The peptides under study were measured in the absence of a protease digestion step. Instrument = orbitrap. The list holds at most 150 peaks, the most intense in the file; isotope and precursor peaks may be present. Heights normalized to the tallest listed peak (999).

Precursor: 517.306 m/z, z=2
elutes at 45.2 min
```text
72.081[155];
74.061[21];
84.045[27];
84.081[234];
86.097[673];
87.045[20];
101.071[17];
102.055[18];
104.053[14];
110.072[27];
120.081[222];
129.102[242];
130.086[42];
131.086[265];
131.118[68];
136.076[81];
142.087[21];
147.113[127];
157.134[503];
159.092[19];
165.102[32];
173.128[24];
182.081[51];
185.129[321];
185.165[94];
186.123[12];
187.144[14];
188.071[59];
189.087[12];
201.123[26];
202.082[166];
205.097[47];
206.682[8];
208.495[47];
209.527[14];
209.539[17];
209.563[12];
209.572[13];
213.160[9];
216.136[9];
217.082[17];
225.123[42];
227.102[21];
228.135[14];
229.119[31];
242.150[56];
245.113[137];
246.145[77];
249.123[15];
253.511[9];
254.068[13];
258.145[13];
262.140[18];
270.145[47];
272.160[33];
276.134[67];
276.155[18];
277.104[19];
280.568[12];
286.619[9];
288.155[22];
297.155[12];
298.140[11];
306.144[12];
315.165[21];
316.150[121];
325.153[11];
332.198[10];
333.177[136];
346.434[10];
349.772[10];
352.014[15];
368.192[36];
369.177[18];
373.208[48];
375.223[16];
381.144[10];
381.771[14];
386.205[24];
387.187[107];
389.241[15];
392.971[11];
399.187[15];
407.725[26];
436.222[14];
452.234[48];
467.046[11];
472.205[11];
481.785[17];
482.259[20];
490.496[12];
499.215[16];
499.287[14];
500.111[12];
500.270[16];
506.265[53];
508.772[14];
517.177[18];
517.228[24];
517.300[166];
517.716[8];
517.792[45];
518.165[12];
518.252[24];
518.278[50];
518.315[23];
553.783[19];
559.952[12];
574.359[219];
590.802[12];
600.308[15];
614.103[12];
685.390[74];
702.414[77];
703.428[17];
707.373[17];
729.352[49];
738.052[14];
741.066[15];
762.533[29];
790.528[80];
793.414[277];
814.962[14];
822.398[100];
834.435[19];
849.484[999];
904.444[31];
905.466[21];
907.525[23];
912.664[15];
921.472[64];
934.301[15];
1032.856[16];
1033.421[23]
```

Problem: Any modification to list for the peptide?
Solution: No reportable modification.

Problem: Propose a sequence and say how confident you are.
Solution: AIFQGKLEK
Certainty: very strong

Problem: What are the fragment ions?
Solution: y1 (147.113); y2 (276.155); y3 (389.241); y5 (574.359); y6 (702.414); y7 (849.484); y8 2+ (481.785); b2 (185.129); b3 (332.198); y1-H2O (129.102); y1-NH3 (130.086); y2-H2O (258.145); y6-NH3 (685.390); a2 (157.134); GK internal (186.123); FQ internal (276.134); imm E-H2O (84.045); imm K-NH3 (84.081); imm L/I (86.097); imm Q (101.071); imm E (102.055); imm F (120.081)
Likely also present: IQSTVMLDK, 2+, precursor 517.78. Ions: b2 (242.150); y2 (262.140); y3 (375.223); y4 (506.265); y7 (793.414); y8 (921.472)